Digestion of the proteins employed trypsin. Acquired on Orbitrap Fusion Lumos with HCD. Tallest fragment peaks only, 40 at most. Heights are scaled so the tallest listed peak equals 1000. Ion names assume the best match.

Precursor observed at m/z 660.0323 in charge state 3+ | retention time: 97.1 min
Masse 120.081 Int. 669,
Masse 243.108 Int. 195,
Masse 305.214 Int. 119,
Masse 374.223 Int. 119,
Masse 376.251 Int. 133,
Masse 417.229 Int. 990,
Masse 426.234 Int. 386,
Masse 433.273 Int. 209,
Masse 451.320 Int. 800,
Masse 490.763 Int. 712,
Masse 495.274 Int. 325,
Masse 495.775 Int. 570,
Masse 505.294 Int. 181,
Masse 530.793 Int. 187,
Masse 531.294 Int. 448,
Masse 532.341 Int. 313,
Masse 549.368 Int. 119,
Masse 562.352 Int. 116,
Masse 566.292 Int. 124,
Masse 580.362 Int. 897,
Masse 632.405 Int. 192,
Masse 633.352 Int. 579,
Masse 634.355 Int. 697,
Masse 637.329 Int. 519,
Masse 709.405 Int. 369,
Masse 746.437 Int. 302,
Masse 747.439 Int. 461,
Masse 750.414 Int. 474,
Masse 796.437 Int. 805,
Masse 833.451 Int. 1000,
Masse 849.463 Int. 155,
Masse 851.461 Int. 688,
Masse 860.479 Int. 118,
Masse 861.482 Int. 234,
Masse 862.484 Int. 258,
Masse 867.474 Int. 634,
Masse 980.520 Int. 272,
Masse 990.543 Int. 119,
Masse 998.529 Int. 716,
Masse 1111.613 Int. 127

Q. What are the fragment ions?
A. 451.320 y1, 580.362 y2, 709.405 y3, 796.437 y4, 867.474 y5, 566.292 b2, 637.329 b3, 750.414 b4, 851.461 b5, 998.529 b6, 1111.613 b7, 562.352 y2-H2O, 849.463 y5-H2O, 833.451 b5-H2O, 980.520 b6-H2O, 120.081 F immonium, 305.214 cleaved tag

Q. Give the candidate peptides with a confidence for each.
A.
  (tmtpro)-C(cam)TALTFIASEEK(tmtpro), probability 99%

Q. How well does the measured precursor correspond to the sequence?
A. m/z calculated: 660.0319. Resulting error: +0.6 ppm.

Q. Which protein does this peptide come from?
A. tRNA (guanine-N(7)-)-methyltransferase non-catalytic subunit WDR4 (WDR4, P57081), residues 105 to 116.

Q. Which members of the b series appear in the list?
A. b2, b3, b4, b5, b6 and b7.